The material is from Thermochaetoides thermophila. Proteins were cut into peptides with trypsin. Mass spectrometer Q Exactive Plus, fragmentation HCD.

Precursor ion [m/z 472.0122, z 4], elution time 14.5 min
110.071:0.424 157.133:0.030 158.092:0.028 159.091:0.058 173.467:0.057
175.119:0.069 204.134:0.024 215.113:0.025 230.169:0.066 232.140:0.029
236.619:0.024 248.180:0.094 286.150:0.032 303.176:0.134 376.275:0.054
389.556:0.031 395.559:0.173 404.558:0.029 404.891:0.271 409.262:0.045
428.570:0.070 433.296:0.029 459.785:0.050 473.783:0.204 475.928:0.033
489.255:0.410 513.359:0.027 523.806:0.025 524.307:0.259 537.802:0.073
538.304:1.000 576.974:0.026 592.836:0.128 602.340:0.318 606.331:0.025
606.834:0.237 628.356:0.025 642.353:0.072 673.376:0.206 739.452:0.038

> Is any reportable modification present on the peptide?
Yes: a TMT 6/10/11-plex tag on the N-terminus and a TMT 6/10/11-plex tag on K2.

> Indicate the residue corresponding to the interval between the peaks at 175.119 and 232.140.
Here the gap is 57.021, a match for glycine (G) with its residue mass of 57.021.

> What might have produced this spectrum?
[TMT6plex]-TK[TMT6plex]EEEHALWAGR
Confidence: 99%

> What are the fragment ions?
175.119 (y1); 232.140 (y2); 303.176 (y3); 489.255 (y4); 602.340 (y5); 673.376 (y6); 409.262 (b3²⁺); 473.783 (b4²⁺); 538.304 (b5²⁺); 606.834 (b6²⁺); 404.891 (b6³⁺); 642.353 (b7²⁺); 428.570 (b7³⁺); 158.092 (y1-NH3); 215.113 (y2-NH3); 286.150 (y3-NH3); 236.619 (y4-NH3²⁺); 110.071 (Imm-H); 159.091 (Imm-W); 230.169 (whole tag)

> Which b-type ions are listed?
b3, b4, b5, b6 and b7.

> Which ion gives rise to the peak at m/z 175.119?
m/z 175.119: y1, the last residue (R), charge 1+.

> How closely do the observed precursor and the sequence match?
Error -3.3 ppm vs. calculated m/z 472.0138.